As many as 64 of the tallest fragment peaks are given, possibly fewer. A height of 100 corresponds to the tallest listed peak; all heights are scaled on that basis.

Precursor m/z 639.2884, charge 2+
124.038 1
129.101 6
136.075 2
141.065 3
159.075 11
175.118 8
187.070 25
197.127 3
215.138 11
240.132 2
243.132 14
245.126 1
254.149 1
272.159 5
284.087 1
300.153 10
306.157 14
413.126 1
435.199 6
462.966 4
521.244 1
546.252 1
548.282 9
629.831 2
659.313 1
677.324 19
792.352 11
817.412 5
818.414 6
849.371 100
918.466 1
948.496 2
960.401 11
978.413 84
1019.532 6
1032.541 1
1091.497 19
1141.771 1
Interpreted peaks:
159.08 a2
175.12 y1
187.07 b2
215.14 internal EI-CO
243.13 internal EI
272.16 a3
300.15 b3
306.16 y2
435.20 y3
546.25 y9^2+
548.28 y4
659.31 y5-H2O
677.32 y5
792.35 y6
849.37 y7
960.40 y8-H2O
978.41 y8
1091.50 y9
Ranked matches:
- GEIEGDELEMR, probability 0.99
PTMs: none; Theoretical neutral mass: 1276.5605 Da; Share of listed intensity explained: 87%; Precursor neutral mass: 1276.562 Da

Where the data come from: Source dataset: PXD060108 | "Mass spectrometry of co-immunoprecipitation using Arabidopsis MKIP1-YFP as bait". The sample analysed here came from Arabidopsis thaliana. Experimental condition: strain: Col-0; extract: anti-YFP co-immunoprecipitate. The proteins underwent trypsin digestion. The data come from Q Exactive. Note that fragments of known charge are reported as if singly charged.